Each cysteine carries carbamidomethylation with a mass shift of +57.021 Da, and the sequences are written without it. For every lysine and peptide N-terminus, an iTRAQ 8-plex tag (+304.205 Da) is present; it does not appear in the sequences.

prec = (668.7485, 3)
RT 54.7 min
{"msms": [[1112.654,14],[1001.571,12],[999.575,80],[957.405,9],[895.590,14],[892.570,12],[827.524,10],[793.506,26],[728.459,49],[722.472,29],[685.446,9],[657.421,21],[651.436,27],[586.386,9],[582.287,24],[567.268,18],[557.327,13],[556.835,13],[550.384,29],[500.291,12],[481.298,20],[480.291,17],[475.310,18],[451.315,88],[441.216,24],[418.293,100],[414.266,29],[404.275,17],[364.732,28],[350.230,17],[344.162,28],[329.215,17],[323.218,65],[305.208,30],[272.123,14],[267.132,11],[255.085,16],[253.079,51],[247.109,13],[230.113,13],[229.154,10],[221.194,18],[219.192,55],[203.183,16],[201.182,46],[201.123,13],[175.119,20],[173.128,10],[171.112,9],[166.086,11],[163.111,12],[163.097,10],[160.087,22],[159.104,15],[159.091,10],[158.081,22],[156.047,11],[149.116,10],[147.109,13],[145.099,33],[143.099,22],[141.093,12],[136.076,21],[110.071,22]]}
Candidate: LPAAAVGDIVAATVK
Chance of being right: 99%
Modified residues: only the fixed ones; Mass error: -0.2 ppm; Matched intensity: 34%; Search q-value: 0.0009; From protein: Large ribosomal subunit protein uL14 (C7M84_003874, A0A423TLX9); Location: 192-206; Species: Penaeus vannamei; Observed mass: 2003.224 Da; Order not fixed by the main ion series: P2-A3, G7-D8
Assigned peaks:
* 451.315 = y1 +K
* 550.384 = y2 +V
* 651.436 = y3 +T
* 722.472 = y4 +A
* 793.506 = y5 +A
* 892.570 = y6 +V
* 418.293 = b1 +L
* 586.386 = b3 +PA
* 657.421 = b4 +A
* 728.459 = b5 +A
* 827.524 = b6 +V
* 999.575 = b8 +GD
* 1112.654 = b9 +I
* 272.123 = internal-VGD

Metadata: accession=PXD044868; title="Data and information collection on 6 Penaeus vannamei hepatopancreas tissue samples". Taxon: Penaeus vannamei. Sample conditions: material: hepatopancreas; treatment: white spot syndrome virus infection; time: 12 h post infection. The enzyme used for digestion was trypsin. The spectra were recorded on Q Exactive HF.